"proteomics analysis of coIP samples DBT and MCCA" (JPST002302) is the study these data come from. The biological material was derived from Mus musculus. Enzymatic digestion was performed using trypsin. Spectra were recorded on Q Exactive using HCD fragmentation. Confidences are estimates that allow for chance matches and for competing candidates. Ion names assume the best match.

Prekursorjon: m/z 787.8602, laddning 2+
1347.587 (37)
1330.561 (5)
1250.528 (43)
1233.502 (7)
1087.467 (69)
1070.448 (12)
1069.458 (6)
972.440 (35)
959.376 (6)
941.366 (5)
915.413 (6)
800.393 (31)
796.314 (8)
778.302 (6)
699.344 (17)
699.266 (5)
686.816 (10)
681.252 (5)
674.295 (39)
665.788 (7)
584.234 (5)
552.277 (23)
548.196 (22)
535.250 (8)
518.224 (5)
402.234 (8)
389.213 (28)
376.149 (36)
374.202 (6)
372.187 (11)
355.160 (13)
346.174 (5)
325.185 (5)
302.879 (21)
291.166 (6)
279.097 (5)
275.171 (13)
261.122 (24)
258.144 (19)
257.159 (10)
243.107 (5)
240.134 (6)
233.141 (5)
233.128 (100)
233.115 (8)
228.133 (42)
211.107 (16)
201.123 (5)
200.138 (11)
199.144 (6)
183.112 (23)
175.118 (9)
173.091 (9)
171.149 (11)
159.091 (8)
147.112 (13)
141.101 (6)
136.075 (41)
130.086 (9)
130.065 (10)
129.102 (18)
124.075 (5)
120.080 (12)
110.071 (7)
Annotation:
m/z 147.112: y1
m/z 275.171: y2
m/z 389.213: y3
m/z 552.277: y4
m/z 699.344: y5
m/z 800.393: y6
m/z 915.413: y7
m/z 972.440: y8
m/z 1087.467: y9
m/z 1250.528: y10
m/z 1347.587: y11
m/z 674.295: y11^2
m/z 228.133: b2
m/z 325.185: b3
m/z 129.102: y1-18
m/z 130.086: y1-17
m/z 257.159: y2-18
m/z 258.144: y2-17
m/z 372.187: y3-17
m/z 535.250: y4-17
m/z 1069.458: y9-18
m/z 1070.448: y9-17
m/z 1233.502: y10-17
m/z 1330.561: y11-17
m/z 211.107: b2-17
m/z 200.138: a2
m/z 233.128: internal PY-28
m/z 243.107: internal NQ
m/z 261.122: internal PY
m/z 279.097: internal YN[+0.9840]
m/z 376.149: internal PYN[+0.9840]
m/z 548.196: internal PYN[+0.9840]GD
m/z 120.080: imm F
m/z 136.075: imm Y
Leading candidate: INPYN[+0.9840]GDTFYNQK
Conf.: firm, 99%
Modified residues: deamidation on N5
Theoretical neutral mass: 1573.7049 Da
Intensity explained: 77%
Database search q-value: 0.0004
Order not fixed by the main ion series: I1-N2